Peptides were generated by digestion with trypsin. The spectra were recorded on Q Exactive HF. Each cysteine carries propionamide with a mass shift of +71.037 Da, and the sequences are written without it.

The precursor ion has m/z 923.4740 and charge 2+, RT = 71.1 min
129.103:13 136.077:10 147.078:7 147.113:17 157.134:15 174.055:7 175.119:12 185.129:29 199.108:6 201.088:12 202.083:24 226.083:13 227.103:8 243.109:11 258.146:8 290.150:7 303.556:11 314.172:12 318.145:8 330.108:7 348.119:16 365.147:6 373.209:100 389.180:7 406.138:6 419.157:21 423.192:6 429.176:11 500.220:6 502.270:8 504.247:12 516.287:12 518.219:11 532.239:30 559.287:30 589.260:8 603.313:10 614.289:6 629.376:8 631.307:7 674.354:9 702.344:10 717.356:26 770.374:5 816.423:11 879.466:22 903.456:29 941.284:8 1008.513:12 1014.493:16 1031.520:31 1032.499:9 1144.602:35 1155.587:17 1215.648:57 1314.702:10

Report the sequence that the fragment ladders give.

Neutral mass 1844.933 Da (precursor m/z 923.4740, 2+).

y series read C-terminus first; origin at water plus a proton (19.018):
y1 147.113: +128.095 = K
y3 373.209: +226.096 = perhaps E + P (order unknown)
y4 559.287: +186.078 = W
y6 717.356: +158.069 = perhaps A + S, or G + T (order unknown)
y7 816.423: +99.067 = V
y8 903.456: +87.033 = S
y9 1031.520: +128.064 = Q
y10 1144.602: +113.082 = L/I
y11 1215.648: +71.046 = A
y12 1314.702: +99.054 = V
Between the last y ion and the whole peptide (MH+): 531.24 = an unread stretch

Take a proton (1.007) as the start and read the b series from the N-terminus:
b2 185.129: +184.122 = perhaps A + L/I (order unknown)
b3 314.172: +129.043 = E
b(n) 532.239: +218.067 = perhaps A + M(+15.99), or M + S (order unknown)
b(n) 631.307: +99.068 = V
b(n) 702.344: +71.037 = A

The steps fix [184.122]E[218.067]VALQSV[158.069]W[226.096]K, where a mass stands for residues that they leave open. Each L may be isoleucine.

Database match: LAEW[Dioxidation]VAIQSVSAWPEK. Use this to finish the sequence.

- LA: calculated 184.121, observed 184.122
- W[Dioxidation]: calculated 218.069, observed 218.067
- SA: calculated 158.069, observed 158.069
- PE: calculated 226.095, observed 226.096
Whole peptide: calculated 1844.931 Da, measured 1844.933.

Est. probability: 90%
Matched peaks: y1-H2O 129.10, y1 147.11, a2 157.13, b2 185.13, int(PE-CO) 199.11, int(AE) 201.09, int(PE) 227.10, y2-H2O 258.15, int(W[Dioxidation]V-CO) 290.15, b3 314.17, int(W[Dioxidation]V) 318.15, int(EW[Dioxidation]-H2O) 330.11, int(EW[Dioxidation]) 348.12, y3 373.21, int(W[Dioxidation]VA) 389.18, int(AEW[Dioxidation]) 419.16, int(W[Dioxidation]VAI) 502.27, a4 504.25, b4 532.24, y4 559.29, a5 603.31, b5 631.31, a6 674.35, b6 702.34, y6 717.36, y7 816.42, y8 903.46, y9-NH3 1014.49, y9 1031.52, y10 1144.60, y11 1215.65, y12 1314.70